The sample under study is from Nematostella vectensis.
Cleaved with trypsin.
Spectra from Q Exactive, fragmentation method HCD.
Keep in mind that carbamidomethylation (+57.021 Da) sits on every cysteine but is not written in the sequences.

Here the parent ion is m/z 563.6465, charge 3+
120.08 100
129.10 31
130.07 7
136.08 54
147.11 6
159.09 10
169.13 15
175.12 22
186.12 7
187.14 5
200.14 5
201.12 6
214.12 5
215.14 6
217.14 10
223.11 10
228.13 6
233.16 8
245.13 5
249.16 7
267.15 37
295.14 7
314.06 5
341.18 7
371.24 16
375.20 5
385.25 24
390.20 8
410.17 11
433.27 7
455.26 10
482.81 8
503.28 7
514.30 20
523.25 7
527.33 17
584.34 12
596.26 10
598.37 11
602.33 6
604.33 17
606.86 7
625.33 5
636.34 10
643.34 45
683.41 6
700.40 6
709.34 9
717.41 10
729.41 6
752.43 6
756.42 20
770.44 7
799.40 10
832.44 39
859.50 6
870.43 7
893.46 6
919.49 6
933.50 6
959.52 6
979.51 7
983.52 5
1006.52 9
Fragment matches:
mz,ion
175.12,y_1 +R
385.25,y_3 +PL
514.30,y_4 +E
643.34,y_5 +E
756.42,y_6 +L
919.49,y_7 +Y
1006.52,y_8 +S
200.14,b_2 +AK
584.34,b_6
683.41,b_7 +V
770.44,b_8 +S
933.50,b_9 +Y
625.33,y_5-H2O
752.43,b_8-H2O
136.08,immonium Y
First choice: AKAEALVSYLEEPLR
Estimated probability: 99%
Other contenders: none close
Modifications: none
Formula: C76H125N19O24
Precursor mass error: +1.9 ppm
Bonds covered: 9 of 14
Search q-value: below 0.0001
Probably co-isolated: ACQHVILAYLNFDK (3+), giving y_1 147.11, y_4 523.25, b_5 596.26, y_5 636.34, b_6 709.34, y_6 799.40, y_7 870.43, y_8 983.52